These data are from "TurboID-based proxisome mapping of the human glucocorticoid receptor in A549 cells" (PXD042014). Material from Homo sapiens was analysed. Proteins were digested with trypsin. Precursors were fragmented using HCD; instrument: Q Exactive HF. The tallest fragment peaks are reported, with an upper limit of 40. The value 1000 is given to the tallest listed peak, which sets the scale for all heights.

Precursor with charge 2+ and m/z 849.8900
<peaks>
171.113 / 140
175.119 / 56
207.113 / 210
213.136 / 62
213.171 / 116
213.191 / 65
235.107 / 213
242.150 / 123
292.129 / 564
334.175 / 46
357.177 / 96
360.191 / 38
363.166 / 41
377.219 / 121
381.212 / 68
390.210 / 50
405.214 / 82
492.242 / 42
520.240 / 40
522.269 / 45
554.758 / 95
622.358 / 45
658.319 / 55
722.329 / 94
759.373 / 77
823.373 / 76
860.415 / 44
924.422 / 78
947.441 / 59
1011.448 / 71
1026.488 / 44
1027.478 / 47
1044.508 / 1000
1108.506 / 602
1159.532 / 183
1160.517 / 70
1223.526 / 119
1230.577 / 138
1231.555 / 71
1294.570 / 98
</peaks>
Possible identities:
1. AYGLADPSTTGQM[Oxidation]SGAR: very high, 99%
Elemental formula: C69H111N21O27S
From protein: Nuclear receptor coactivator 3 (NCOA3, Q9Y6Q9)
Protein's organism: Homo sapiens
Fragment matches: 175.12 = y1, 390.21 = y4, 722.33 = y7, 823.37 = y8, 924.42 = y9, 1011.45 = y10, 1108.51 = y11, 554.76 = y11(2+), 1223.53 = y12, 1294.57 = y13, 235.11 = b2, 292.13 = b3, 405.21 = b4, 759.37 = y8-64, 1044.51 = y11-64, 1159.53 = y12-64, 1230.58 = y13-64, 207.11 = a2, 377.22 = a4, 171.11 = int. GL, 242.15 = int. GLA, 334.18 = int. YGL, 357.18 = int. GLAD